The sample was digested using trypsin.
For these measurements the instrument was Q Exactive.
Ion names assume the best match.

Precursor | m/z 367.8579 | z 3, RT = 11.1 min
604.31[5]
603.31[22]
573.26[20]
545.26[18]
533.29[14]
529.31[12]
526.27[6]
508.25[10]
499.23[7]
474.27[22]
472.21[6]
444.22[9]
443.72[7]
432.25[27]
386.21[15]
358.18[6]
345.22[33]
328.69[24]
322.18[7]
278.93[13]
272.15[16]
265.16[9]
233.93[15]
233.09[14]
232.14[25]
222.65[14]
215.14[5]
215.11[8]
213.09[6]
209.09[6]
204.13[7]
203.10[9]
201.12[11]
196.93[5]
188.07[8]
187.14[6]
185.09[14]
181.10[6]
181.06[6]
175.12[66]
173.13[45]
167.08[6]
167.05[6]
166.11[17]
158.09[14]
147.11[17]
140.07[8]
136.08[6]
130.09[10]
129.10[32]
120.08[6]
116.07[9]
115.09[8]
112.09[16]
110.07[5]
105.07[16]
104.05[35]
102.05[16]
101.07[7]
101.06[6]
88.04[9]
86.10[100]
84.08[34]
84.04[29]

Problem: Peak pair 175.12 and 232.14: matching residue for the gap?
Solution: Spacing 57.02 -> glycine (G), residue mass 57.02.

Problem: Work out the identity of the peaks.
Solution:
mz,ion
175.12,y1
232.14,y2
345.22,y3
432.25,y4
529.31,y5
265.16,y5^2+
444.22,b4
573.26,b5
158.09,y1-NH3
215.11,y2-NH3
213.09,b2-H2O
203.10,a2
545.26,a5
472.21,int(ERGE)
84.04,imm E-H2O
86.10,imm L/I
102.05,imm E
112.09,imm R-NH3

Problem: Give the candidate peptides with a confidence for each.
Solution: TERGEPSIGR [near certain, 99%]

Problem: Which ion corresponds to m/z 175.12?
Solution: The ion observed at m/z 175.12 is y1. It represents the last residue (R), charge 1+.

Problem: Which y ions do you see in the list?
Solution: y1, y2, y3, y4 and y5.

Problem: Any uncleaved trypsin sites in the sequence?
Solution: missed=1; after R3.